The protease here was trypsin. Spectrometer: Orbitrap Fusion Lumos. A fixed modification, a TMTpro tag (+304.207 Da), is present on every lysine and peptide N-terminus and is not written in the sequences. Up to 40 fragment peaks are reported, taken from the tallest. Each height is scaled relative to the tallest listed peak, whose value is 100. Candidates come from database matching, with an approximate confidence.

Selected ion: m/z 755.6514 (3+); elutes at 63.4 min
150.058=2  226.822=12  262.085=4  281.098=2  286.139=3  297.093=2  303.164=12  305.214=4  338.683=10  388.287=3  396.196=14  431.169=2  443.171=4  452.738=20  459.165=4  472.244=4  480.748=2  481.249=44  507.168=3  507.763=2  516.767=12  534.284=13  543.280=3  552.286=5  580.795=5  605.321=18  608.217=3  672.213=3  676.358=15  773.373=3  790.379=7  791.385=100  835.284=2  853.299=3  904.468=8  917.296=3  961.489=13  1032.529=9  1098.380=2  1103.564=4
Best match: NDAADLGAAGGMGGMGGM[Oxidation]GGM[Oxidation]M
How sure: leaning
Alternative assignments: NDAADLGAAGGMGGM[Oxidation]GGMGGM[Oxidation]M - doubtful; NDAADLGAAGGMGGM[Oxidation]GGM[Oxidation]GGMM - doubtful; NDAADLGAAGGMGGMGGM[Oxidation]GGMM[Oxidation] - doubtful
The peaks do not settle the modification site.
Annotation under the best match:
  150.058 y_1+
  262.085 GGM[Oxidation] internal
  286.139 DLG internal
  297.093 y_2+
  305.214 whole tag
  534.284 b_2+
  605.321 b_3+
  608.217 y_7-CH4SO+
  672.213 y_7+
  676.358 b_4+
  773.373 b_5-H2O+
  791.385 b_5+
  853.299 y_10-CH4SO+
  904.468 b_6+
  917.296 y_10+
  961.489 b_7+
  1032.529 b_8+
  1098.380 y_13-CH4SO+
  1103.564 b_9+